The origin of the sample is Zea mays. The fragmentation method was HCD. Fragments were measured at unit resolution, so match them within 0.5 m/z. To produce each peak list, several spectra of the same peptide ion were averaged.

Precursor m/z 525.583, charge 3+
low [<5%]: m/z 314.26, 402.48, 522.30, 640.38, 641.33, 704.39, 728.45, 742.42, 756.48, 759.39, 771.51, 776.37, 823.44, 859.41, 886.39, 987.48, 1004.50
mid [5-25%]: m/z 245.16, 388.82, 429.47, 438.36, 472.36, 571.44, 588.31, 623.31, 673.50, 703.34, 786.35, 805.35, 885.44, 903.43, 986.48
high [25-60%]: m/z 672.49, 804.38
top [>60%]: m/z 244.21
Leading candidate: YGDHDDTVTVIDPK 99%
PTMs: none
Chemical formula: C68H103N17O26
Calculated mass: 1573.7260 Da
Order taken from the database: Y1-D5, I11-D12, P13-K14
Identified fragments:
244.21  y_2
472.36  y_4
571.44  y_5
588.31  b_5
672.49  y_6
673.50  y_6 M+1
703.34  b_6
704.39  b_6 M+1
771.51  y_7
786.35  b_7-H2O
804.38  b_7
805.35  b_7 M+1
885.44  b_8-H2O
886.39  b_8-H2O M+1
903.43  b_8
986.48  b_9-H2O
1004.50  b_9